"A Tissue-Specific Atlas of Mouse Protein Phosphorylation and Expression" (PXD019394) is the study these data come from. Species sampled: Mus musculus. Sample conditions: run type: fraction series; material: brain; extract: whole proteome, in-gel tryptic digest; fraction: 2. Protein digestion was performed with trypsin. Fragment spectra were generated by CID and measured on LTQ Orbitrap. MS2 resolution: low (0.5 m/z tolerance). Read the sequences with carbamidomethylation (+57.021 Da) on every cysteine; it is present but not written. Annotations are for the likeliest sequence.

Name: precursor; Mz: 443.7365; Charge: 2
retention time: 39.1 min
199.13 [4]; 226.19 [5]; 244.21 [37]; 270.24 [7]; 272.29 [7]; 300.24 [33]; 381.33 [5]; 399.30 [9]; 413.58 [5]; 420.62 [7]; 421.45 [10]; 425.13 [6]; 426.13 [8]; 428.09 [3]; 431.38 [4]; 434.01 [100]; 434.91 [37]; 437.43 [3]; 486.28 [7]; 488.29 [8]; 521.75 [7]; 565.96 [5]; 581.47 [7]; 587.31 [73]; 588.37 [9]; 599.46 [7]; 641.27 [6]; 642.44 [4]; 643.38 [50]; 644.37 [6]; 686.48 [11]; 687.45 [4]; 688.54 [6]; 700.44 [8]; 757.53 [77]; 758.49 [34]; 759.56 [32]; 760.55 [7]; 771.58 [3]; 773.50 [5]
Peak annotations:
244.21 → y2
488.29 → y4
587.31 → y5
773.50 → y6
300.24 → b2
399.30 → b3
643.38 → b5
226.19 → y2-H2O
381.33 → b3-H2O
272.29 → a2
588.37 → y5 iso1
644.37 → b5 iso1
Proposed sequence: LWVEDPK
Posterior probability: 95%
Molecular formula: C42H63N9O12 | Monoisotopic mass: 885.4596 Da | Precursor mass error: -1.3 ppm | Matched intensity: 37% | Backbone bonds with an ion: 4 of 6 | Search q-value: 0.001 | Stretches of unproven order: E4-D5, P6-K7